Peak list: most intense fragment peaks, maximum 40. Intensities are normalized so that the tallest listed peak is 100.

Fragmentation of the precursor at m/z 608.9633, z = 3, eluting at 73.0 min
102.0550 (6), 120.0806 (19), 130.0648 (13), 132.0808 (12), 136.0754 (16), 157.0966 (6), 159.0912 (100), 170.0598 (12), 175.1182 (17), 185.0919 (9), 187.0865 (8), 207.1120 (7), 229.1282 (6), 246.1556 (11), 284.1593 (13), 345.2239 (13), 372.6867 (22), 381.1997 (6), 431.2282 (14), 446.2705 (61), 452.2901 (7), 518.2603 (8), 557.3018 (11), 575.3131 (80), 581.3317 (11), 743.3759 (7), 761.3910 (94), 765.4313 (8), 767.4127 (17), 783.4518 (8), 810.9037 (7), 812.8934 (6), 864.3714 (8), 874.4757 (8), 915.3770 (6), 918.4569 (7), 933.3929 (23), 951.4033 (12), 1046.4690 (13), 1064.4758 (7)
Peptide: SPVFSSSDGSLWETVAR (99%)
Formula: C80H121N21O28; Calculated monoisotopic mass: 1823.8690 Da; Precursor error: -0.5 ppm; Share of listed intensity explained: 79%; Bonds covered: 12 of 16; Protein match: Integrator complex assembly factor BRAT1 (BRAT1, Q6PJG6); Measured neutral mass: 1823.868 Da; Stretches of unproven order: S1-P2, S6-G9
Annotation: 175.1182: y1, 246.1556: y2, 345.2239: y3, 446.2705: y4, 575.3131: y5, 761.3910: y6, 381.1997: y6^2, 874.4757: y7, 185.0919: b2, 284.1593: b3, 431.2282: b4, 518.2603: b5, 864.3714: b9, 951.4033: b10, 229.1282: y2-NH3, 557.3018: y5-H2O, 743.3759: y6-H2O, 372.6867: y6-NH3^2, 933.3929: b10-H2O, 1046.4690: b11-H2O, 157.0966: a2, 102.0550: E immonium, 120.0806: F immonium, 159.0912: W immonium

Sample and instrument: This sample is of Homo sapiens origin. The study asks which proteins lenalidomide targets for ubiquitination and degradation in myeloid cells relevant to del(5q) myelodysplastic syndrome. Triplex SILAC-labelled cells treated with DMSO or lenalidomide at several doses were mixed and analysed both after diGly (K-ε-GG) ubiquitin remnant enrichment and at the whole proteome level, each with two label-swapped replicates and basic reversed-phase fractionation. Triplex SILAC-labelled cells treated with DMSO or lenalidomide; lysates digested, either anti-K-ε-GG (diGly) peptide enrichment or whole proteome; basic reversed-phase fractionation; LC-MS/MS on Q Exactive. Digestion enzyme: trypsin. Precursors were fragmented using HCD.